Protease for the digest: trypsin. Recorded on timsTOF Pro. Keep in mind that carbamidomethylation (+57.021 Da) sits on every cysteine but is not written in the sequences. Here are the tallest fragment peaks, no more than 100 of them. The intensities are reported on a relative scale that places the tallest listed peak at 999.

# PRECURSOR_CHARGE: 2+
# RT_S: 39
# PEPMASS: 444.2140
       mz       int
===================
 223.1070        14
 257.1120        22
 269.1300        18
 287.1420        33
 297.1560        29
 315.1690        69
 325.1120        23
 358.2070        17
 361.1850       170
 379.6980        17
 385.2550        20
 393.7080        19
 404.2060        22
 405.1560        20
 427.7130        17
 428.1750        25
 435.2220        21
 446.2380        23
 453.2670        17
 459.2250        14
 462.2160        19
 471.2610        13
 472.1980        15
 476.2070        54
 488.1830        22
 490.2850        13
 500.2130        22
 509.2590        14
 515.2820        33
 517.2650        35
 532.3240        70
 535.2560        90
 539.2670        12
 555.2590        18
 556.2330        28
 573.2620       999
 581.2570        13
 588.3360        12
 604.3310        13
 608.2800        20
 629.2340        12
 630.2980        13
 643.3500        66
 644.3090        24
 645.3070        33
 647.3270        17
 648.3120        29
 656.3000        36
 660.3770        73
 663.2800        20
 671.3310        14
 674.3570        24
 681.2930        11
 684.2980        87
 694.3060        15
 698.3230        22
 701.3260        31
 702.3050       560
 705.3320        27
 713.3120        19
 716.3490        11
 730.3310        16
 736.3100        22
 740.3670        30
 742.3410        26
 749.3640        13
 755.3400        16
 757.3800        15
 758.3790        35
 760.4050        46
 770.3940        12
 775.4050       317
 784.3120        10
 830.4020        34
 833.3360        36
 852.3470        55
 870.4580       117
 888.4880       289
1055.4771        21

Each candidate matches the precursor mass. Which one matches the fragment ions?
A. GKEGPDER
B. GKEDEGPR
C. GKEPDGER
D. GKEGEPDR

C, which is GKEPDGER. Count the b and y ions that match: 5 for A, 5 for B, 7 for C and 5 for D.

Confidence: 99%
Identified fragments:
y3 361.1850
y4 476.2070
y5 573.2620
y6 702.3050
y7 830.4020
b3 315.1690
b7 713.3120
y5-H2O 555.2590
y5-NH3 556.2330
y6-H2O 684.2980
b3-H2O 297.1560